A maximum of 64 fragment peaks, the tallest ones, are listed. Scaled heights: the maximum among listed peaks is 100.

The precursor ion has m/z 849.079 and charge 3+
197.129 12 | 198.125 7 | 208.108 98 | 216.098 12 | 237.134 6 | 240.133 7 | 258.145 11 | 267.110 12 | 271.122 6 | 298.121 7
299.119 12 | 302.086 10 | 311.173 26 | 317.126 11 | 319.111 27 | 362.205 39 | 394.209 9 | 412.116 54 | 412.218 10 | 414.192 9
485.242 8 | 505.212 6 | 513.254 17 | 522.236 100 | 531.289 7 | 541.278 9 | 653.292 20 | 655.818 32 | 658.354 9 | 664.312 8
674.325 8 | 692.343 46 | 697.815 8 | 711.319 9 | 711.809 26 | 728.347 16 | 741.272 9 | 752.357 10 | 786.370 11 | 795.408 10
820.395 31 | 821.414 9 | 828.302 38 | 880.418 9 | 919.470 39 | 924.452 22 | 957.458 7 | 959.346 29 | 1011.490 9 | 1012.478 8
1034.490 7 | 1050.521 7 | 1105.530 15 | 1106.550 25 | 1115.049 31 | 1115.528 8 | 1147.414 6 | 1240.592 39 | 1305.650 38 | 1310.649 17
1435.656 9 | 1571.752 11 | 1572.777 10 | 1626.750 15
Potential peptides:
  C[+57.0215]K[+27.9949]PVNTFVHESLADVQAVC[+57.0215]SQK, 75%
  [+27.9949]-C[+57.0215]KPVNTFVHESLADVQAVC[+57.0215]SQK, 15%
From protein: Ribonuclease pancreatic (RNASE1, P61823); Residues: 66-87; Observed mass: 2544.215 Da
Matched peaks (first sequence):
197.129 12 "int(PV)" | 198.125 7 "?" | 208.108 98 "?" | 216.098 12 "int(NT)" | 237.134 6 "int(VH)" | 240.133 7 "?" | 258.145 11 "y2-NH3" | 267.110 12 "int(HE)" | 271.122 6 "?" | 298.121 7 "?"
299.119 12 "b2-H2O" | 302.086 10 "?" | 311.173 26 "int(PVN)" | 317.126 11 "b2" | 319.111 27 "?" | 362.205 39 "y3" | 394.209 9 "?" | 412.116 54 "?" | 412.218 10 "int(PVNT)" | 414.192 9 "?"
485.242 8 "?" | 505.212 6 "y4-NH3" | 513.254 17 "b4" | 522.236 100 "y4" | 531.289 7 "?" | 541.278 9 "?" | 653.292 20 "?" | 655.818 32 "?" | 658.354 9 "int(PVNTFV)" | 664.312 8 "b11^2+"
674.325 8 "y6-H2O" | 692.343 46 "y6" | 697.815 8 "?" | 711.319 9 "b6-NH3" | 711.809 26 "?" | 728.347 16 "b6" | 741.272 9 "?" | 752.357 10 "?" | 786.370 11 "y14^2+" | 795.408 10 "?"
820.395 31 "y7" | 821.414 9 "?" | 828.302 38 "?" | 880.418 9 "?" | 919.470 39 "y8" | 924.452 22 "?" | 957.458 7 "b8-NH3" | 959.346 29 "?" | 1011.490 9 "?" | 1012.478 8 "?"
1034.490 7 "y9" | 1050.521 7 "?" | 1105.530 15 "y10" | 1106.550 25 "y20-NH3^2+" | 1115.049 31 "y20^2+" | 1115.528 8 "?" | 1147.414 6 "?" | 1240.592 39 "b10" | 1305.650 38 "y12" | 1310.649 17 "?"
1435.656 9 "?" | 1571.752 11 "y14" | 1572.777 10 "?" | 1626.750 15 "b14"

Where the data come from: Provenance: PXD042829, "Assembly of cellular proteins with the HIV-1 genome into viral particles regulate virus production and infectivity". The sample was prepared from Homo sapiens. Peptides were generated by digestion with trypsin. The mass spectrometer was Q Exactive. Fragments with a clear isotope pattern were recalculated as singly charged ions.